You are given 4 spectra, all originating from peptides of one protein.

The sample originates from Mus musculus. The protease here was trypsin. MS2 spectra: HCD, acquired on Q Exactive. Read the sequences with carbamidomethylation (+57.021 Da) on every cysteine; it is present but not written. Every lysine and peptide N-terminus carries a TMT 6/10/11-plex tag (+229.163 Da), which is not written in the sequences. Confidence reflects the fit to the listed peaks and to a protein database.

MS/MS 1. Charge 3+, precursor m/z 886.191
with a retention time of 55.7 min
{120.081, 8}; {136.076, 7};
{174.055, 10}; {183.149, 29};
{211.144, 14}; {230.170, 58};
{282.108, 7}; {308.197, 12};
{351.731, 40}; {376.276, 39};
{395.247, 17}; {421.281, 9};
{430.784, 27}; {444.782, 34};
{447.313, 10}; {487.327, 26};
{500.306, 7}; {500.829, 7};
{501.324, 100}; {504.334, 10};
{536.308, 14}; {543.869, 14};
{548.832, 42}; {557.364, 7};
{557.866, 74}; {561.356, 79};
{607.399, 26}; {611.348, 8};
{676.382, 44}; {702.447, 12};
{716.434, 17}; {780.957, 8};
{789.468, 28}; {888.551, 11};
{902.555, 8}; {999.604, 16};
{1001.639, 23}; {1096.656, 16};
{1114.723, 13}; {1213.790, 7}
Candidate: KDSVLLVW(diox)EPPIIDGGAK
Match confidence: 90%
Assignments: internal-PI-CO at 183.149, internal-PI at 211.144, whole tag at 230.170, internal-PPI at 308.197, b2^2 at 351.731, y1 at 376.276, b3^2 at 395.247, internal-PPII at 421.281, b4^2 at 444.782, y2 at 447.313, y8^2 at 500.306, b5^2 at 501.324, y3 at 504.334, internal-PPIID at 536.308, y9^2 at 548.832, b6^2 at 557.866, y4 at 561.356, b7^2 at 607.399, y5 at 676.382, b8^2 at 716.434, b9^2 at 780.957, y6 at 789.468, b4 at 888.551, y7 at 902.555, y8 at 999.604, b5 at 1001.639, y9 at 1096.656, b6 at 1114.723, b7 at 1213.790

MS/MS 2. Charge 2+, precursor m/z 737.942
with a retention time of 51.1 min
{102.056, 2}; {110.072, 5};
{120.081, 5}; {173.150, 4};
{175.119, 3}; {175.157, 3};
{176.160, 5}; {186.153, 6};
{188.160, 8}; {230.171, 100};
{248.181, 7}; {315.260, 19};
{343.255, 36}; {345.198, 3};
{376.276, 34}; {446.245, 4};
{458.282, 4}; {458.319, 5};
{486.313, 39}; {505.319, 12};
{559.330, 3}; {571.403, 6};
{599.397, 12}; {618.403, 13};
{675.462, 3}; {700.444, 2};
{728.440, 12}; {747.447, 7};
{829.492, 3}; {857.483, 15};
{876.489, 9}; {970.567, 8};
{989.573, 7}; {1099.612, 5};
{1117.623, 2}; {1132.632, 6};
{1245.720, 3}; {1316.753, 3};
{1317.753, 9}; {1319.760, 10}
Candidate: LE(me)IEELEK
Match confidence: 90%
Assignments: imm E at 102.056, whole tag at 230.171, a1 at 315.260, b1 at 343.255, y1 at 376.276, a2 at 458.319, b2 at 486.313, y2 at 505.319, a3 at 571.403, b3 at 599.397, y3 at 618.403, a4 at 700.444, b4 at 728.440, y4 at 747.447, a5 at 829.492, b5 at 857.483, y5 at 876.489, b6 at 970.567, y6 at 989.573, b7 at 1099.612, y7 at 1132.632

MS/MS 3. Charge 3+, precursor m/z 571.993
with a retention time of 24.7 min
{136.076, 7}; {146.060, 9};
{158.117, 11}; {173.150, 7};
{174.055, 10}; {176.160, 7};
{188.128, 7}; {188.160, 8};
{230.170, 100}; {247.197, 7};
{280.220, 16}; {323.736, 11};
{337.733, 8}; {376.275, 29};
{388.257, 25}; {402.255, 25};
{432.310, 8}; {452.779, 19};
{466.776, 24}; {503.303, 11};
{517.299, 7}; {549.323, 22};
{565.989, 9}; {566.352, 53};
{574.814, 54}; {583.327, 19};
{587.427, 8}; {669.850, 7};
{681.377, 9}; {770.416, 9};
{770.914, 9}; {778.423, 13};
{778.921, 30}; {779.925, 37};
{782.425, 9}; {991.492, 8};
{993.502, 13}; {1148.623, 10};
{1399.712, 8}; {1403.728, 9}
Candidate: KSEETDW(kyn)K
Match confidence: 90%
Assignments: whole tag at 230.170, b2^2 at 337.733, y1 at 376.275, b3^2 at 402.255, b4^2 at 466.776, b5^2 at 517.299, y2-NH3 at 549.323, parent-H2O^3 at 565.989, y2 at 566.352, b6^2 at 574.814, b1 at 587.427, b7^2 at 669.850, y3 at 681.377, y4 at 782.425, b6 at 1148.623

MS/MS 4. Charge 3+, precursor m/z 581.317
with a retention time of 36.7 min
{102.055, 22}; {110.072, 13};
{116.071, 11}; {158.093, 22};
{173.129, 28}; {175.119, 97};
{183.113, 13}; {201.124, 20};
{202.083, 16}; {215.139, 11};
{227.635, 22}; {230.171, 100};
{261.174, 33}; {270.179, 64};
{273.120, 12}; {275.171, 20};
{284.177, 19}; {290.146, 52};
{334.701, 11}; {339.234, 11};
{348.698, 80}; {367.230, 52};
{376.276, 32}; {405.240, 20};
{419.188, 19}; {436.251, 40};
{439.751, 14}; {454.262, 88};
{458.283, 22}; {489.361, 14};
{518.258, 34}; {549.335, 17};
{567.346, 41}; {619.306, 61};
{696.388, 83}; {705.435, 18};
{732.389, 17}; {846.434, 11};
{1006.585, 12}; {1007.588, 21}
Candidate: HSLELSNLTVQ(deam)DR
Match confidence: 99%
Assignments: imm E at 102.055, imm H at 110.072, y1-NH3 at 158.093, internal-SL-CO at 173.129, y1 at 175.119, internal-SL-H2O at 183.113, internal-SL at 201.124, internal-SN at 202.083, internal-LT at 215.139, b2^2 at 227.635, whole tag at 230.171, y2-NH3 at 273.120, b3-H2O^2 at 275.171, b3^2 at 284.177, y2 at 290.146, a1 at 339.234, b4^2 at 348.698, b1 at 367.230, b5^2 at 405.240, y3 at 419.188, b2-H2O at 436.251, b6-H2O^2 at 439.751, b2 at 454.262, y4 at 518.258, b3-H2O at 549.335, b3 at 567.346, y5 at 619.306, b4 at 696.388, y6 at 732.389, y7 at 846.434

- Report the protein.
  Titin (Ttn, A2ASS6).